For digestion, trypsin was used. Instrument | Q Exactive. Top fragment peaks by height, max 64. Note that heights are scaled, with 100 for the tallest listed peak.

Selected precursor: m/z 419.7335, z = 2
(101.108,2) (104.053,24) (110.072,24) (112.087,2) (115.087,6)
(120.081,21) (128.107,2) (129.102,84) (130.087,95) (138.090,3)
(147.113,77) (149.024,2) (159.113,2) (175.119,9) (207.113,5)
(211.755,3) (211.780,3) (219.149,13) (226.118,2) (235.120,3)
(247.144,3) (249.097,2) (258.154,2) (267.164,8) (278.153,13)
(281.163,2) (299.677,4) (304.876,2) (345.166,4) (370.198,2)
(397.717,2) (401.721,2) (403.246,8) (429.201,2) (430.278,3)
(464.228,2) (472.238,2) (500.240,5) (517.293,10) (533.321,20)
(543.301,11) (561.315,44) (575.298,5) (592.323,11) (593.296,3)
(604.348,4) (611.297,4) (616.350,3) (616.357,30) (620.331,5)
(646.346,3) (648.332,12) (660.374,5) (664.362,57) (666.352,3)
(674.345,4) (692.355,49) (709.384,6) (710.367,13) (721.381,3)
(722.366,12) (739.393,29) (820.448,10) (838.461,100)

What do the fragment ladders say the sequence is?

From precursor m/z 419.7335 and charge 2+, the neutral mass comes to 837.452 Da.

With water plus a proton (19.018) as the starting point, the y ladder from the C-terminus reads:
y1 147.113: +128.095 = K
y2 278.153: +131.040 = M
y ion 592.323: +314.170 = a gap (could be K + W, in either order)
y ion 739.393: +147.070 = F
The whole peptide (MH+) lies 99.07 above the last y ion, matching V

b series, N-terminal residue first, counted from a proton (1.007):
b2 247.144: +246.137 = a gap (could be F + V, in either order)
b3 403.246: +156.102 = R
b5 561.315: +158.069 = a gap (could be A + S, or G + T, in either order)
b6 692.355: +131.040 = M
From the last b ion up to MH+ less water: 128.09 = K

Result: VFR<158.069>MK, incomplete where a mass is shown.

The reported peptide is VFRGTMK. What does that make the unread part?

158.069 Da is GT, whose residues add up to 158.069.
The peptide's calculated mass is 837.453 Da.

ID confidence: 0.99
Ions assigned: y1 (147.113), y2 (278.153), y5 (592.323), y6 (739.393), y6^2 (370.198), b2 (247.144), b3 (403.246), b5 (561.315), b5^2 (281.163), b6 (692.355), y1-H2O (129.102), y1-NH3 (130.087), y5-NH3 (575.298), y6-H2O (721.381), y6-NH3 (722.366), b5-H2O (543.301), b6-H2O (674.345), a2 (219.149), a5 (533.321), a6 (664.362), precursor (838.461), Imm-K (101.108), Imm-M (104.053), Imm-R-NH3 (112.087), Imm-F (120.081)